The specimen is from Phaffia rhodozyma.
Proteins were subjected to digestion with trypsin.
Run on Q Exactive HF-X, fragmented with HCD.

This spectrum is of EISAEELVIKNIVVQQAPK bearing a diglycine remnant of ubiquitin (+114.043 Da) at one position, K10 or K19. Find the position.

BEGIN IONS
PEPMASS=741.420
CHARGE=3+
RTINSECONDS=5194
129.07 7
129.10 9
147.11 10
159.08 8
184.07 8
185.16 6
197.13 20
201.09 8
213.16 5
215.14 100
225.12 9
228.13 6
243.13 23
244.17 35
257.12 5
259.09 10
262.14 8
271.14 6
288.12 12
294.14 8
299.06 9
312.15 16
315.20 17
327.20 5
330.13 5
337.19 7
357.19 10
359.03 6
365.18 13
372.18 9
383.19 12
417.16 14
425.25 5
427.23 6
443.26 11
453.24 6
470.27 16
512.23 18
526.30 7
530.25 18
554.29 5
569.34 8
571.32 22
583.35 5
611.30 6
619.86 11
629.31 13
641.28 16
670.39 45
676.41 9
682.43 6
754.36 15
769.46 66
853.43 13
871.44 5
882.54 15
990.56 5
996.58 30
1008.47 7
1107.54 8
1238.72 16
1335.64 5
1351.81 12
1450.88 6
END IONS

Site = K10; peptide = EISAEELVIK[GG]NIVVQQAPK. Agreement with y2 at 244.17, y3 at 315.20 and y5 at 571.32 is found for K10 but not for K19.

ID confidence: 99%
Peak assignments: 215.14 [a2], 769.46 [y7], 670.39 [y6], 244.17 [y2], 996.58 [y9], 243.13 [b2], 571.32 [y5], 512.23 [b5-H2O], 530.25 [b5], 315.20 [y3], 312.15 [b3-H2O], 641.28 [b6-H2O], 1238.72 [y10], 470.27 [internal IK[GG]N], 882.54 [y8], 754.36 [b7-H2O], 417.16 [internal SAEE], 853.43 [b8-H2O], 1351.81 [y11], 288.12 [internal SAE], 383.19 [b4-H2O], 619.86 [y10 2+], 443.26 [y4], 259.09 [internal EE], 357.19 [internal K[GG]N], 147.11 [y1], 225.12 [b2-H2O], 372.18 [internal EEL], 676.41 [y11 2+], 129.10 [y1-H2O], 159.08 [internal SA], 569.34 [internal VIK[GG]N], 201.09 [internal AE], 228.13 [internal NI], 427.23 [internal VQQA], 185.16 [internal LV-CO], 1450.88 [y12], 425.25 [y4-H2O], 554.29 [y5-NH3], 213.16 [internal LV], 871.44 [b8], 583.35 [internal IK[GG]NI], 330.13 [internal AEE], 327.20 [internal NIV], 257.12 [internal QQ], 990.56 [y17 2+]